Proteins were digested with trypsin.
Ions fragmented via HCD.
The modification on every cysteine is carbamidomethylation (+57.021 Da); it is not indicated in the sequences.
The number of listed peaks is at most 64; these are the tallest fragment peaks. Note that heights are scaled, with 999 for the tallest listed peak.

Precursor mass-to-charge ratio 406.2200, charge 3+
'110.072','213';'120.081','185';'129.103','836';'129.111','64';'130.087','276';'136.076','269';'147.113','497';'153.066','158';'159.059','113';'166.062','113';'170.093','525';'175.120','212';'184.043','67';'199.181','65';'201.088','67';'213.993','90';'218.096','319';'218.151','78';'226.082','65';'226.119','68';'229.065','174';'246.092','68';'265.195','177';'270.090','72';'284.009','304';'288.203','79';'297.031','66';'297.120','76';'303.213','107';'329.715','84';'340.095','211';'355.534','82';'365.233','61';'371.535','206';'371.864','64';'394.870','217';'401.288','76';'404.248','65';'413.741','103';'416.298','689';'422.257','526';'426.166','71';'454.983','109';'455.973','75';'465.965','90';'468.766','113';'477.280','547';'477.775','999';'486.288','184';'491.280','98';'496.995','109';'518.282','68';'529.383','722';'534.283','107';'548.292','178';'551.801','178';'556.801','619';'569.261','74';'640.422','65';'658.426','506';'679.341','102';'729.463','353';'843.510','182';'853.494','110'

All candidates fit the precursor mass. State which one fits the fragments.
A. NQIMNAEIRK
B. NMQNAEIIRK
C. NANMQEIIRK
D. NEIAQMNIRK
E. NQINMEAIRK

B, i.e. NMQNAEIIRK.

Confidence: 0.99
Peak assignments: 147.113: y1, 303.213: y2, 416.298: y3, 529.383: y4, 265.195: y4 2+, 658.426: y5, 329.715: y5 2+, 729.463: y6, 365.233: y6 2+, 843.510: y7, 422.257: y7 2+, 486.288: y8 2+, 551.801: y9 2+, 246.092: b2, 129.103: y1-H2O, 130.087: y1-NH3, 640.422: y5-H2O, 413.741: y7-NH3 2+, 477.280: y8-H2O 2+, 477.775: y8-NH3 2+, 229.065: b2-NH3, 218.096: a2, 201.088: AE internal